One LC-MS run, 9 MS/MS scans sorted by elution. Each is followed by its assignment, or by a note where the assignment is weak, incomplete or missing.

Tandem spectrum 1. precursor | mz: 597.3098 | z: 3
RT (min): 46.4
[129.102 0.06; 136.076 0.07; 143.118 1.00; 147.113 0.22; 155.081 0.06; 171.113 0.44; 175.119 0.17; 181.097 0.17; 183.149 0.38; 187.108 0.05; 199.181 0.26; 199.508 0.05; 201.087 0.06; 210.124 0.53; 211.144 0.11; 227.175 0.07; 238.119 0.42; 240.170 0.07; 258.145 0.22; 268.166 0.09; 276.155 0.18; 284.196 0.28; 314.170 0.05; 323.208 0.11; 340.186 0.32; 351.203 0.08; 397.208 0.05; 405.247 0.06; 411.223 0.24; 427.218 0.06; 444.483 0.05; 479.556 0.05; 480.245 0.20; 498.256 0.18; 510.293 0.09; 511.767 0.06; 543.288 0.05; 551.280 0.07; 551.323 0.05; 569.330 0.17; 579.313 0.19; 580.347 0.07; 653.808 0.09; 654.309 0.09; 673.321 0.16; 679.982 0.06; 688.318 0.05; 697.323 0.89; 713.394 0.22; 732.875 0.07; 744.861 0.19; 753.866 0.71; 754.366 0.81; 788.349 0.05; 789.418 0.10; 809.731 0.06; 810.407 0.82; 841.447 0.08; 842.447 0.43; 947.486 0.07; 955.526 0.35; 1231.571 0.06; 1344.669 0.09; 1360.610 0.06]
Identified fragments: 129.102 -> y1-H2O, 136.076 -> Imm-Y, 143.118 -> a2, 147.113 -> y1, 171.113 -> b2, 199.181 -> int(LL-CO), 227.175 -> int(LL), 258.145 -> y2-H2O, 276.155 -> y2, 284.196 -> b3, 580.347 -> b6-H2O, 653.808 -> y10++, 654.309 -> y10++ isotope, 673.321 -> y5, 688.318 -> y11-H2O++, 697.323 -> y11++, 744.861 -> y12-H2O++, 753.866 -> y12++, 754.366 -> y12++ isotope, 788.349 -> y6, 810.407 -> y13++
ID: GLLLSNTFRN(deam)SFYEK
Match probability: 95%

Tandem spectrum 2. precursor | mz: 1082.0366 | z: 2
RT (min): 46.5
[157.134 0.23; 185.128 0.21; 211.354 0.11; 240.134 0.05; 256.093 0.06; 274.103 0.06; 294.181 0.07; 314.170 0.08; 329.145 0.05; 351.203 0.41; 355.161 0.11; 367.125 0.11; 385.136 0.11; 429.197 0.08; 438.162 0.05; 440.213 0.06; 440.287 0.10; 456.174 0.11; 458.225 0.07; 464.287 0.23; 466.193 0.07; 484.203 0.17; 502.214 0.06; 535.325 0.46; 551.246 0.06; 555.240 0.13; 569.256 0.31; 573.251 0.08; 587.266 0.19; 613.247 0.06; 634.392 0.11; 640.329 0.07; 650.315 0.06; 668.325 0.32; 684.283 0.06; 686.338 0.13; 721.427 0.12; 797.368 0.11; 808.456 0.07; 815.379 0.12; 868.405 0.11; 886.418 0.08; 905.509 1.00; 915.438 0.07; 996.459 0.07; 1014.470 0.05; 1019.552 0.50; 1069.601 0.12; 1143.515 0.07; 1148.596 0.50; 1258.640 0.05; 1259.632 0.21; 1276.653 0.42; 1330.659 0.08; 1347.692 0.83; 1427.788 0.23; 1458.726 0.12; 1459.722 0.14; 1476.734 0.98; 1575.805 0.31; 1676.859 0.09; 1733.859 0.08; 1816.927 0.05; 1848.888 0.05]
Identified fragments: 157.134 -> a2, 185.128 -> b2, 256.093 -> int(N(deam)GT-H2O), 274.103 -> int(N(deam)GT), 294.181 -> y2, 314.170 -> b3, 329.145 -> int(EAQ), 351.203 -> y3, 429.197 -> b4, 464.287 -> y4, 535.325 -> y5, 569.256 -> b6-H2O, 587.266 -> b6, 634.392 -> y6, 668.325 -> b7-H2O, 686.338 -> b7, 721.427 -> y7, 797.368 -> b8-H2O, 808.456 -> y8, 815.379 -> b8, 868.405 -> b9-H2O, 886.418 -> b9, 905.509 -> y9, 996.459 -> b10-H2O, 1014.470 -> b10, 1019.552 -> y10, 1143.515 -> b11, 1148.596 -> y11, 1258.640 -> y12-H2O, 1259.632 -> y12-NH3, 1276.653 -> y12, 1330.659 -> y13-NH3, 1347.692 -> y13, 1458.726 -> y14-H2O, 1459.722 -> y14-H2O isotope, 1476.734 -> y14, 1575.805 -> y15, 1676.859 -> y16, 1733.859 -> y17, 1848.888 -> y18
ID: ALEN(deam)GTVEAQENPSSVALGFK with an M+1 precursor
Match probability: 90%

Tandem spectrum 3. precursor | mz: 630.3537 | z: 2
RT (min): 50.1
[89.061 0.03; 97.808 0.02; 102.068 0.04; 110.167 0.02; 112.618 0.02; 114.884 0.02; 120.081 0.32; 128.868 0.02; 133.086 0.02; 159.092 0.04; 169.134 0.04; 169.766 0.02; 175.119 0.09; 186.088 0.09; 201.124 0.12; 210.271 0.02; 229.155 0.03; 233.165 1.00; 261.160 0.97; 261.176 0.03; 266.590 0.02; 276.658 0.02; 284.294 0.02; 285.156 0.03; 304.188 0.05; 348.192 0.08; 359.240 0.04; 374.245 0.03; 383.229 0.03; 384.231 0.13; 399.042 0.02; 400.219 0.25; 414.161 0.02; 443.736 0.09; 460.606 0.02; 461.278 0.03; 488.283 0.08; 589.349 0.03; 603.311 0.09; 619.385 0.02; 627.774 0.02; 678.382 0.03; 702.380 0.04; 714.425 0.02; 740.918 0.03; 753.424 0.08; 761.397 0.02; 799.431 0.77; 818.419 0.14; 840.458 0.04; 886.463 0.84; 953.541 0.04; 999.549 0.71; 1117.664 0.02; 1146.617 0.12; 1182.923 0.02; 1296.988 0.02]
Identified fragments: 120.081 -> Imm-F, 175.119 -> y1, 201.124 -> int(IS), 233.165 -> a2, 261.160 -> b2, 348.192 -> int(FIS), 374.245 -> b3, 400.219 -> y7++, 443.736 -> y8++, 461.278 -> b4, 488.283 -> y4, 603.311 -> y5, 702.380 -> y6, 799.431 -> y7, 886.463 -> y8, 999.549 -> y9, 1146.617 -> y10
ID: IFISPVDS(fo)VVR
Match probability: 70%

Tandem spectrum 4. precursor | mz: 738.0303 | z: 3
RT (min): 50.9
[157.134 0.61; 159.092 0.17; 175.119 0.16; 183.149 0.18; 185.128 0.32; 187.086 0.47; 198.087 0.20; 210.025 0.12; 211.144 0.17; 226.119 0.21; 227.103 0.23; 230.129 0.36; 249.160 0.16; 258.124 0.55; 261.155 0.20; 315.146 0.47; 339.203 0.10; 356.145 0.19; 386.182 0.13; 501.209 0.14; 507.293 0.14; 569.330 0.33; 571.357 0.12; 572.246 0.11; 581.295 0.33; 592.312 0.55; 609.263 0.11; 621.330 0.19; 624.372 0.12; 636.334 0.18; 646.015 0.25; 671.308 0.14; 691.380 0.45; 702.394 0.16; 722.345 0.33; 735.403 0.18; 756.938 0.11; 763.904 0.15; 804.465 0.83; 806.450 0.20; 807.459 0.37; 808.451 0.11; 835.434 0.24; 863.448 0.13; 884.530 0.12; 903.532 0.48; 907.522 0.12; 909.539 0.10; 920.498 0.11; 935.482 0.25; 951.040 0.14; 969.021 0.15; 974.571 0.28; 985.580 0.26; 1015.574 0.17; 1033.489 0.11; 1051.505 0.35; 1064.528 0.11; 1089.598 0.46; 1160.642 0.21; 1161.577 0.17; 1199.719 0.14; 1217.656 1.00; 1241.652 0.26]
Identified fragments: 261.155 -> y2, 507.293 -> y4, 581.295 -> y10++, 609.263 -> b5, 636.334 -> y5, 722.345 -> b6, 735.403 -> y6, 835.434 -> b7, 935.482 -> y8, 1033.489 -> b18++, 1051.505 -> b9, 1064.528 -> y9, 1161.577 -> y10
ID: LDHS(fo)QLLTDPEEAVEFVNK
Match probability: 75%
Other possibilities: (fo)-LDHSQLLTDPEEAVEFVNK, probability 5%
The site of the modification is ambiguous.

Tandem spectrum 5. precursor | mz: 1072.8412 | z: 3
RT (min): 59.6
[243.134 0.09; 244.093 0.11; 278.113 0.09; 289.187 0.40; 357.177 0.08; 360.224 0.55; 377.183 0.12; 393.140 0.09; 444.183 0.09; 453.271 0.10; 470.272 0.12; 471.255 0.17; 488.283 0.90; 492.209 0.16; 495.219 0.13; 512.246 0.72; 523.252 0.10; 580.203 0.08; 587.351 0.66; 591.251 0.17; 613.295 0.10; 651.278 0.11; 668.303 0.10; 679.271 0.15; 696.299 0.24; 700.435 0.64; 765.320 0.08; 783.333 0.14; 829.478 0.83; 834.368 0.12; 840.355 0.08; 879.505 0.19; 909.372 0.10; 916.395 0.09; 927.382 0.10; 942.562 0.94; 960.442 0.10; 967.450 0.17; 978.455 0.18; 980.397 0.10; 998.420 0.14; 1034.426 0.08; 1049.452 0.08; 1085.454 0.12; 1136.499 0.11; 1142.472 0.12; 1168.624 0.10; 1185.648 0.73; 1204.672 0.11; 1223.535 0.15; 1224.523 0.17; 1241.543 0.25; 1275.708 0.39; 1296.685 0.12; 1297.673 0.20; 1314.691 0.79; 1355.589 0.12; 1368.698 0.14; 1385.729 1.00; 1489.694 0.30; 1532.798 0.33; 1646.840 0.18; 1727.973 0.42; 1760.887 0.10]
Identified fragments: 243.134 -> int(EL), 244.093 -> int(EN), 278.113 -> int(NY), 289.187 -> y3, 357.177 -> int(NEL), 360.224 -> y4, 377.183 -> b3, 393.140 -> int(NYN(deam)), 444.183 -> int(NTNN), 471.255 -> y5-NH3, 488.283 -> y5, 492.209 -> b4, 587.351 -> y6, 668.303 -> a6, 679.271 -> b6-NH3, 696.299 -> b6, 700.435 -> y7, 765.320 -> b7-H2O, 783.333 -> b7, 829.478 -> y8, 840.355 -> b8, 909.372 -> b9-H2O, 927.382 -> b9, 942.562 -> y9, 998.420 -> b10, 1085.454 -> b11, 1142.472 -> b12, 1168.624 -> y11-NH3, 1185.648 -> y11, 1223.535 -> b13-H2O, 1224.523 -> b13-NH3, 1241.543 -> b13, 1296.685 -> y12-H2O, 1297.673 -> y12-NH3, 1314.691 -> y12, 1355.589 -> b14, 1368.698 -> y13-NH3, 1385.729 -> y13, 1532.798 -> y14, 1646.840 -> y15, 1760.887 -> y16
ID: VNYN(deam)GFSGSASGVNTNNFAENELELVQAAAK
Match probability: 98%

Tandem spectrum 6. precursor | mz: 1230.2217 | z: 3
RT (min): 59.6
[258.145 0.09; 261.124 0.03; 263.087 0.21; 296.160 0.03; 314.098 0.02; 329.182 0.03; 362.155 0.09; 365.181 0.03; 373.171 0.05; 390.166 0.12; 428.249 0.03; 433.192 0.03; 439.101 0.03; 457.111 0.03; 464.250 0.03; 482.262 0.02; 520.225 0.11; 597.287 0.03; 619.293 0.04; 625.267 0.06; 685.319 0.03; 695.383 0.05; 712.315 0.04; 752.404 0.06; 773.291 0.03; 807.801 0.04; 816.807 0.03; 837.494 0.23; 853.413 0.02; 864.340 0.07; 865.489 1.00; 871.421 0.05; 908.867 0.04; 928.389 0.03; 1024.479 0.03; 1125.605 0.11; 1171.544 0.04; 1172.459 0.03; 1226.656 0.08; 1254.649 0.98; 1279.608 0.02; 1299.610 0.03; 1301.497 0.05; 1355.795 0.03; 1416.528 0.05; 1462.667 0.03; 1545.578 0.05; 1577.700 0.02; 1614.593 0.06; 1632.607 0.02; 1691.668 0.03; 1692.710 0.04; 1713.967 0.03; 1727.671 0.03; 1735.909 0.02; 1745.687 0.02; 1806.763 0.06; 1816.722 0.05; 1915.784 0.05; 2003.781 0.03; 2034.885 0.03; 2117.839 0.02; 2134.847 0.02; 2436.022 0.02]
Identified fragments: 258.145 -> int(AVS), 261.124 -> int(PY), 263.087 -> y2, 296.160 -> int(PPT), 329.182 -> int(AVSA), 362.155 -> y3, 373.171 -> int(SAVD), 390.166 -> int(PYE), 433.192 -> y4, 482.262 -> int(PPTSV), 520.225 -> y5, 597.287 -> int(PPTSVD), 619.293 -> y6, 685.319 -> int(PYEPPT), 695.383 -> b6, 752.404 -> b7, 837.494 -> a8, 865.489 -> b8, 1125.605 -> b10, 1226.656 -> a11, 1254.649 -> b11, 1735.909 -> b16
ID: (+26)-RLAEAQGIPYEPPTSVDDTDDEEDESLAVSAVDE
Match probability: 35%

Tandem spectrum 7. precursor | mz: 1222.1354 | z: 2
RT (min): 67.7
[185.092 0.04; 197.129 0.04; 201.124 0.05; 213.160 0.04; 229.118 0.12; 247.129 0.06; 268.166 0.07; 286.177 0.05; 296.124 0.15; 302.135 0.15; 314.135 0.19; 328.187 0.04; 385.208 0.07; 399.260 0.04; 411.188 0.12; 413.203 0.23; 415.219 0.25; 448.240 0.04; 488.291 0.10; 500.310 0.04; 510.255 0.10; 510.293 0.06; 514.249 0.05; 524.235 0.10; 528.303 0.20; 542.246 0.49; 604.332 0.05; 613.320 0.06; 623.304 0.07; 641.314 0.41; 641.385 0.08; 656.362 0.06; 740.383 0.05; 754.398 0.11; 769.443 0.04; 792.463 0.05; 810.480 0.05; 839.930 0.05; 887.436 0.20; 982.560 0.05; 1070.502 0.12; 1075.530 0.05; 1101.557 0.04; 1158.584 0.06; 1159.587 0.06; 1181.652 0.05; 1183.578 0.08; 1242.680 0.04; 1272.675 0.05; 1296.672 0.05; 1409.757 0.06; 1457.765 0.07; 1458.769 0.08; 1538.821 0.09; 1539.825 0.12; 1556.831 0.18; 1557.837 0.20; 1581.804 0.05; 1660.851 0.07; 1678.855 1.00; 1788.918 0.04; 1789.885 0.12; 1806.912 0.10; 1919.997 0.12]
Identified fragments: 197.129 -> b2-H2O, 229.118 -> y2-H2O, 247.129 -> y2, 268.166 -> b3-H2O, 286.177 -> b3, 328.187 -> y3-H2O, 399.260 -> b4, 792.463 -> b9-H2O, 810.480 -> b9, 887.436 -> y8, 982.560 -> b11, 1181.652 -> b13, 1457.765 -> b15, 1458.769 -> b15 isotope, 1538.821 -> b16-H2O, 1539.825 -> b16-H2O isotope, 1556.831 -> b16, 1557.837 -> b16 isotope
ID: LTAIGPGTVTAAQFEVPSEVEVID
Match probability: 90%

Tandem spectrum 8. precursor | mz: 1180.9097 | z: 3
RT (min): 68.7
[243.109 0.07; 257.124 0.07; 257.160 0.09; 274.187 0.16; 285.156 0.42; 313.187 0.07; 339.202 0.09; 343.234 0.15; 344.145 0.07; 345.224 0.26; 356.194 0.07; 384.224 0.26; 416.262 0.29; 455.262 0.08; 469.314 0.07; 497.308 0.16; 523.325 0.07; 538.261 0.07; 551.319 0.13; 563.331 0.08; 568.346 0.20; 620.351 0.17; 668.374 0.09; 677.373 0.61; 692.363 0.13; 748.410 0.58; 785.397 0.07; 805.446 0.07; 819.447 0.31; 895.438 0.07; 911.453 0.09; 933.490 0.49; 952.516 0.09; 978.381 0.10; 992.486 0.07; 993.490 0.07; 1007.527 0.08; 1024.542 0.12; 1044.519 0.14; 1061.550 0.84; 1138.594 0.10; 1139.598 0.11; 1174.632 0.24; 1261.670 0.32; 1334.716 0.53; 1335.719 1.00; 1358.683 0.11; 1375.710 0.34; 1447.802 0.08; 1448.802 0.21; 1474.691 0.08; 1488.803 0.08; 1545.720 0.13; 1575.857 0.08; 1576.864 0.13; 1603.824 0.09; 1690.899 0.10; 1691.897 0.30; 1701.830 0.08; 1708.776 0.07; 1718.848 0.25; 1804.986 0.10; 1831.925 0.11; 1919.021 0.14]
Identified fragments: 243.109 -> int(QN), 257.124 -> int(NAA), 257.160 -> a3, 274.187 -> y2, 285.156 -> b3, 344.145 -> int(IDD), 345.224 -> y3, 356.194 -> int(IQN), 384.224 -> b4, 416.262 -> y4, 469.314 -> a5, 497.308 -> b5, 551.319 -> b6-NH3, 563.331 -> y5, 568.346 -> b6, 620.351 -> y6, 677.373 -> y7, 748.410 -> y8, 785.397 -> b8, 819.447 -> y9, 933.490 -> y10, 1044.519 -> y11-NH3, 1061.550 -> y11, 1174.632 -> y12, 1261.670 -> y13, 1358.683 -> y14-NH3, 1375.710 -> y14, 1474.691 -> b15, 1488.803 -> y15, 1545.720 -> b16, 1603.824 -> y16, 1701.830 -> y17-NH3, 1708.776 -> b17, 1718.848 -> y17, 1831.925 -> y18
ID: GNIVLAGC(cam)GSTDLTDAYIDDLNSIQNAAGGFAAVR with an M+1 precursor
Match probability: 99%

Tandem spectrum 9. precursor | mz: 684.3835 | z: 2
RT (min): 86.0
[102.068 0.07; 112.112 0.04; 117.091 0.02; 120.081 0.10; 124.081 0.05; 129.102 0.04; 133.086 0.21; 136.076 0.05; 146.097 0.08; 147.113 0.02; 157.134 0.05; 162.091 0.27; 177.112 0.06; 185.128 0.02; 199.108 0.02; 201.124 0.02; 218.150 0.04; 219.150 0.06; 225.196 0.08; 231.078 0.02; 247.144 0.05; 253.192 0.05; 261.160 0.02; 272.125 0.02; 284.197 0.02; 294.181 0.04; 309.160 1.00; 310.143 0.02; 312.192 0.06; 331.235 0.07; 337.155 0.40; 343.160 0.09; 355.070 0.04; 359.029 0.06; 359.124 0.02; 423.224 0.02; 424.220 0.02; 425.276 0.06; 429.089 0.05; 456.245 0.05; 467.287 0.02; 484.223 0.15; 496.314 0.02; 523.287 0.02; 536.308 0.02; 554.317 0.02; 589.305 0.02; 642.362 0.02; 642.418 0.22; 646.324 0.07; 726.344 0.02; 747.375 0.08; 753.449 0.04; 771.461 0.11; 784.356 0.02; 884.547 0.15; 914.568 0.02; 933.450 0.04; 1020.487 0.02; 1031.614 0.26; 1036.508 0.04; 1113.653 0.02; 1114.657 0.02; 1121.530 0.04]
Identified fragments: 120.081 -> Imm-F, 129.102 -> y1-H2O, 136.076 -> Imm-Y, 146.097 -> a1, 147.113 -> y1, 157.134 -> int(LA-CO), 185.128 -> int(LA), 199.108 -> int(PT), 201.124 -> y2-NH3, 218.150 -> y2, 261.160 -> int(FL), 294.181 -> int(PTI-H2O), 309.160 -> a2, 312.192 -> int(PTI), 331.235 -> y3, 337.155 -> b2, 424.220 -> int(YFL), 425.276 -> int(PTIL), 484.223 -> b3, 496.314 -> int(PTILA), 642.418 -> y6, 726.344 -> b5, 753.449 -> y7-H2O, 771.461 -> y7, 884.547 -> y8, 1031.614 -> y9
ID: (+26)-FYFLEPTILAK
Match probability: 85%

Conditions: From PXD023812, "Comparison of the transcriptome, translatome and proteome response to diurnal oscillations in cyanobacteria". The material is from Synechocystis sp. PCC 6803 substr. GT-I. Digestion enzyme: trypsin. MS instrument: Q Exactive HF | fragmentation: HCD.